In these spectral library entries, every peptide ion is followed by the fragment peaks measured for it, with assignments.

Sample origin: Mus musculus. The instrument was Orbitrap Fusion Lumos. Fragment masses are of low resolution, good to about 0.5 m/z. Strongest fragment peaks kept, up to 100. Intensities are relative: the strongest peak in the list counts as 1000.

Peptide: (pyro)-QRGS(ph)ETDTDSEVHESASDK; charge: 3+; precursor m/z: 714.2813
- 129.11; 807 y1-H2O
- 130.06; 393
- 147.12; 432 y1
- 157.11; 243
- 175.09; 168 y3 2+
- 199.09; 172
- 209.13; 144
- 217.04; 278
- 228.08; 164
- 237.08; 170
- 256.13; 167
- 262.17; 489 y2
- 267.10; 291
- 268.19; 235
- 269.89; 171
- 272.13; 188
- 274.07; 156
- 282.12; 149
- 303.78; 163
- 314.18; 251
- 349.21; 364 y3
- 361.09; 164
- 366.16; 235
- 387.24; 1000 y7 2+
- 388.00; 158
- 394.20; 318 b4-H3PO4
- 410.46; 165
- 420.42; 205
- 428.00; 157
- 436.68; 270
- 484.10; 165
- 489.09; 174
- 492.36; 184
- 494.39; 190
- 501.24; 204 y9 2+
- 507.28; 670 y5
- 508.36; 215 y5 M+1
- 512.48; 202
- 517.88; 202
- 521.55; 148
- 523.24; 535 b5-H3PO4
- 544.83; 238 y10 2+
- 546.25; 153
- 553.04; 170
- 568.16; 197
- 569.80; 179
- 580.45; 250
- 592.91; 149
- 598.31; 192
- 606.11; 151
- 607.25; 195
- 616.17; 401
- 618.32; 367 y6-H2O
- 621.36; 200
- 624.30; 212 b6-H3PO4
- 627.28; 167
- 628.32; 144
- 635.41; 144 b11 2+
- 636.27; 732 y6
- 637.31; 294 y6 M+1
- 638.21; 261
- 640.99; 146
- 644.28; 213
- 653.05; 251 y12 2+
- 655.17; 209
- 665.21; 160
- 667.20; 187
- 669.40; 222
- 670.17; 153
- 675.64; 169
- 680.90; 183
- 681.96; 781 precursor-H3PO4 3+
- 687.88; 219
- 696.29; 371
- 704.35; 257 b13-H3PO4 2+ or b6-H2O
- 739.33; 523 b7-H3PO4
- 744.30; 151
- 753.38; 193 b13 2+
- 757.27; 182
- 769.41; 234
- 773.29; 841 y7
- 774.28; 319 y7 M+1
- 775.45; 150
- 778.03; 269
- 819.04; 271
- 822.10; 196
- 837.32; 461 b7
- 861.45; 175 b15 2+
- 872.33; 257 y8
- 873.58; 148
- 955.36; 556 b9-H3PO4
- 1053.54; 295
- 1122.43; 201 b10-H2O
- 1140.37; 185 b10
- 1171.48; 395 b11-H3PO4
- 1172.32; 190 b11-H3PO4 M+1
- 1251.45; 167 b11-H2O
- 1269.57; 219
- 1270.52; 269 b12-H3PO4
- 1271.47; 193 b12-H3PO4 M+1
Reliability: 0.95

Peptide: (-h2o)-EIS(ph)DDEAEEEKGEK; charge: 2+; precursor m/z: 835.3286
- 129.12; 557 y1-H2O
- 130.03; 197
- 137.97; 250
- 147.09; 355 y1
- 155.08; 130
- 157.00; 208
- 168.03; 167
- 175.11; 121
- 185.10; 171
- 186.24; 148
- 197.11; 250 a2
- 199.04; 167
- 201.16; 227
- 203.14; 104
- 204.08; 179
- 217.11; 105
- 225.14; 170 b2
- 226.06; 239
- 227.12; 114
- 240.32; 265
- 241.23; 189
- 244.09; 110
- 245.13; 111
- 258.13; 268 y2-H2O
- 259.07; 137
- 272.27; 186
- 294.21; 108 b3-H3PO4
- 300.06; 168
- 311.20; 104
- 315.20; 153
- 316.10; 155 y3-NH3
- 333.20; 572 y3
- 337.23; 632
- 363.19; 455
- 369.07; 147
- 371.48; 118
- 381.21; 128
- 387.10; 140
- 399.06; 120
- 408.43; 132
- 409.25; 527 b4-H3PO4
- 416.14; 128
- 426.29; 146
- 444.23; 160 y4-NH3
- 459.15; 182
- 460.15; 117
- 461.24; 515 y4
- 462.20; 148 y4 M+1
- 464.27; 113
- 468.33; 121
- 478.21; 165
- 484.10; 132
- 496.24; 155
- 505.19; 139
- 506.28; 675
- 516.18; 121
- 524.25; 1000 b5-H3PO4
- 525.20; 145 b5-H3PO4 M+1
- 537.09; 166
- 571.25; 105
- 572.32; 155 y5-H2O
- 582.64; 119
- 585.37; 123
- 590.33; 174 y5
- 602.09; 106
- 608.42; 134
- 617.18; 234
- 625.31; 141
- 635.20; 137
- 641.77; 127
- 653.32; 309 b6-H3PO4
- 657.78; 141
- 660.30; 163
- 674.54; 106
- 678.23; 178
- 683.28; 112
- 701.32; 368 y6-H2O
- 702.30; 157
- 706.23; 155
- 719.18; 414 y6
- 724.27; 113 b7-H3PO4
- 727.29; 116
- 737.39; 508
- 752.05; 106
- 777.69; 187
- 786.74; 575 precursor-H3PO4 2+
- 830.45; 137
- 848.50; 196 y7
- 849.42; 134 y7 M+1
- 854.30; 131
- 884.45; 115
- 919.41; 441 y8
- 920.74; 185
- 1030.53; 126
- 1048.52; 241 y9
- 1065.44; 108
- 1163.49; 164 y10
- 1164.43; 111 y10 M+1
- 1197.60; 178
- 1198.69; 105
Reliability: 0.99

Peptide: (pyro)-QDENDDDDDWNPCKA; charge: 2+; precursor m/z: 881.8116
- 120.21; 77
- 129.04; 215
- 130.06; 200
- 136.07; 118
- 138.06; 133
- 147.08; 216
- 157.03; 96
- 159.01; 147 W immonium
- 167.06; 117
- 171.12; 79
- 173.08; 83
- 175.09; 162
- 181.09; 94
- 183.13; 86
- 185.10; 137
- 186.06; 86
- 199.14; 205 a2
- 201.07; 94
- 204.10; 91
- 209.11; 123 b2-H2O
- 212.16; 77
- 213.11; 97
- 217.08; 88
- 226.10; 188
- 227.09; 272 b2
- 231.08; 98
- 235.19; 86
- 244.13; 282
- 245.03; 107
- 252.13; 85
- 254.13; 86
- 256.11; 76
- 259.11; 81
- 270.09; 86
- 271.13; 74
- 272.09; 451
- 273.19; 78
- 274.18; 109
- 278.05; 75
- 288.11; 162
- 292.09; 88
- 304.11; 76 y3-NH3
- 306.16; 81
- 312.13; 109
- 314.11; 88
- 321.12; 422 y3
- 322.12; 78
- 324.11; 144
- 327.21; 76
- 328.12; 76 a3
- 341.18; 90
- 342.13; 78
- 347.17; 76
- 355.13; 84
- 356.14; 151 b3
- 357.23; 85
- 377.25; 74
- 389.21; 85
- 393.15; 81
- 399.18; 83
- 400.20; 75
- 406.20; 89
- 407.15; 108
- 418.23; 1000 y4
- 419.20; 267 y4 M+1
- 421.16; 79
- 425.15; 79
- 426.23; 84
- 439.15; 79
- 453.29; 88
- 456.15; 77
- 461.18; 80
- 470.23; 98 b4
- 471.09; 89
- 472.24; 110
- 514.32; 97
- 515.22; 137 y5-NH3
- 532.22; 276 y5 or y9 2+
- 533.16; 112
- 540.36; 82
- 542.25; 83
- 557.34; 79 a5
- 561.85; 74
- 567.15; 138 b5-H2O
- 569.32; 91
- 573.28; 158
- 583.31; 78
- 585.26; 101 b5
- 623.25; 127
- 634.36; 76
- 639.36; 84
- 718.47; 101 y6
- 724.86; 81
- 760.40; 100
- 784.37; 100
- 824.35; 84
- 833.50; 221 y7
- 948.47; 92 y8
- 1089.50; 147
- 1289.66; 86
Reliability: 0.99

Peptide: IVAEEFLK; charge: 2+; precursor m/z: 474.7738
- 120.24; 93
- 129.11; 296 y1-H2O
- 130.06; 243
- 131.02; 85
- 136.09; 320
- 143.08; 81
- 147.08; 338 y1
- 157.04; 139
- 158.04; 79
- 159.01; 88
- 167.01; 145
- 169.11; 87
- 171.06; 146
- 173.10; 185
- 175.10; 372
- 183.18; 141
- 185.09; 1000 a2
- 186.08; 110
- 187.09; 163
- 195.08; 255 b2-H2O
- 197.12; 96
- 198.18; 107
- 199.07; 163
- 200.04; 87
- 201.06; 391
- 202.05; 88
- 213.14; 255 b2
- 215.21; 133
- 217.04; 124
- 226.13; 97
- 228.15; 109
- 229.16; 128
- 231.08; 81
- 233.24; 120
- 235.12; 111
- 237.16; 131
- 243.07; 85
- 244.22; 113
- 245.14; 107
- 249.12; 96
- 258.14; 102
- 259.08; 153
- 260.16; 262 y2
- 261.20; 139
- 262.10; 96
- 265.09; 121
- 272.07; 108
- 277.15; 175
- 278.16; 84
- 280.19; 137
- 288.17; 94
- 296.20; 122
- 300.10; 131
- 308.31; 80
- 310.23; 89
- 312.13; 88
- 314.08; 83
- 315.17; 92
- 316.25; 91
- 320.40; 81
- 325.29; 86
- 327.32; 94
- 328.15; 109
- 329.24; 84
- 330.18; 473
- 332.09; 119
- 342.19; 91
- 345.31; 103
- 349.23; 156
- 353.30; 83
- 360.19; 84
- 361.05; 110
- 366.22; 81
- 369.24; 83
- 372.16; 84
- 377.22; 91
- 378.17; 85
- 398.16; 88
- 400.03; 84
- 401.04; 91
- 407.21; 225 y3
- 408.51; 86
- 429.27; 130
- 439.19; 83
- 446.25; 117
- 447.30; 129
- 449.05; 147
- 456.32; 101
- 457.29; 169
- 477.21; 218
- 478.19; 83
- 536.27; 111 y4
- 537.22; 93
- 538.30; 80
- 558.33; 90
- 665.36; 133 y5
- 736.40; 542 y6
- 737.39; 183 y6 M+1
- 835.43; 144 y7
- 836.42; 83 y7 M+1
Reliability: 0.90